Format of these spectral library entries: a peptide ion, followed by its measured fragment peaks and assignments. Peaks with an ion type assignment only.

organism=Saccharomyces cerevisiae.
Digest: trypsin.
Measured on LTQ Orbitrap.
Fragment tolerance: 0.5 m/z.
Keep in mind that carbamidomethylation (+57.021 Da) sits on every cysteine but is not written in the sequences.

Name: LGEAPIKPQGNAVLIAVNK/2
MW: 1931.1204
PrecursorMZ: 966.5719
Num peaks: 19
371.21 18 b_4
431.29 11 y_4
544.46 9 y_5
581.40 10 b_6
657.38 17 y_6
676.62 14 y_13++
709.34 19 b_7
781.74 52 y_15++
816.99 75 y_16++
1223.77 100 y_12
1224.79 61 y_12 isotope
1275.51 14 b_13
1388.81 14 b_14
1501.77 32 b_15
1502.86 15 b_15 isotope
1561.85 18 y_15
1562.99 10 y_15 isotope
1572.90 22 b_16
1671.96 14 b_17
Est. probability: 99%

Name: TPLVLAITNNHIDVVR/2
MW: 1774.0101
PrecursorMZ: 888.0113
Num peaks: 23
373.42 11 y_3
488.38 16 y_4
506.47 11 b_5-H2O
577.40 25 b_6-H2O
601.59 15 y_5
682.93 10 y_12++
690.54 18 b_7-H2O
708.51 13 b_7
732.46 12 y_13++
738.58 20 y_6
852.63 22 y_7
853.62 15 y_7 isotope
949.56 9 y_8-NH3
966.61 54 y_8
1050.73 13 y_9-NH3
1067.69 100 y_9
1174.76 13 b_11
1180.79 50 y_10
1251.82 62 y_11
1287.73 16 b_12
1364.76 35 y_12
1501.82 12 b_14
1600.96 20 b_15
Est. probability: 99%

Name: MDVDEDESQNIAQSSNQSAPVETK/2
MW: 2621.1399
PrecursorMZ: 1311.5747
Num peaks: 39
555.39 7 y_5-H2O
573.40 77 y_5
626.49 3 y_6-H2O
644.49 16 y_6
731.45 16 y_7
834.44 5 b_7
841.51 4 y_8-H2O
859.54 6 y_8
973.58 17 y_9
1049.35 10 b_9
1060.55 26 y_10
1081.62 8 y_20++
1129.56 6 y_11-H2O
1147.63 71 y_11
1148.63 4 y_11 isotope
1163.48 9 b_10
1188.71 7 y_22++
1258.70 34 b_11-H2O or y_12-NH3
1275.78 56 y_12
1328.71 7 y_13-H2O
1329.66 10 b_12-H2O or y_13-NH3
1346.82 100 y_13
1457.67 9 b_13-H2O
1458.57 9 b_13-H2O isotope
1459.72 19 y_14
1475.67 36 b_13
1544.63 5 b_14-H2O
1562.70 12 b_14
1573.70 32 y_15
1649.63 6 b_15
1701.80 6 y_16
1745.67 3 b_16-H2O
1763.57 8 b_16
1788.83 27 y_17
1873.64 5 b_17-H2O
1874.61 5 b_17-H2O isotope
1891.61 19 b_17
1917.88 10 y_18
1978.67 15 b_18
Est. probability: 99%

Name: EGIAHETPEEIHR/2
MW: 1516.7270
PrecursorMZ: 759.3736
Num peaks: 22
425.42 3 y_3
490.19 3 b_5-H2O
508.26 3 b_5
554.41 4 y_4
574.47 10 y_9++
609.75 6 y_10++
619.32 6 b_6-H2O
637.35 8 b_6
720.31 10 b_7-H2O
721.39 2 b_7-H2O isotope
738.35 5 b_7
739.38 2 b_7 isotope
750.40 100 p-H2O++
780.44 15 y_6
781.45 3 y_6 isotope
881.43 18 y_7
882.55 3 y_7 isotope
992.49 2 y_8-H2O
1010.50 14 y_8
1011.52 5 y_8 isotope
1147.66 4 y_9
1325.54 4 b_12-H2O
Est. probability: 99%

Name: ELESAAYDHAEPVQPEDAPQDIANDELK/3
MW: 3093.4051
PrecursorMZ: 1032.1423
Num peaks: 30
618.40 4 y_5
689.48 13 y_6
690.57 4 y_6 isotope
771.05 17 b_14++
778.12 91 y_14++
802.52 5 y_7
842.07 17 y_15++
917.59 3 y_8
940.25 100 y_17++
967.97 4 b_18-H2O++
976.89 12 b_18++
1142.59 34 y_10
1143.66 12 y_10 isotope
1198.48 12 b_11-H2O
1199.56 6 b_11-H2O isotope
1203.83 17 b_22++
1213.65 6 y_11
1214.56 3 y_11 isotope
1216.52 46 b_11
1217.54 16 b_11 isotope
1283.08 4 y_23++
1394.58 3 b_13-H2O
1412.56 16 b_13
1413.66 7 b_13 isotope
1475.08 11 b_27++
1522.67 9 b_14-H2O
1540.69 33 b_14
1541.68 19 b_14 isotope
1554.66 22 y_14
1555.67 15 y_14 isotope
Est. probability: 99%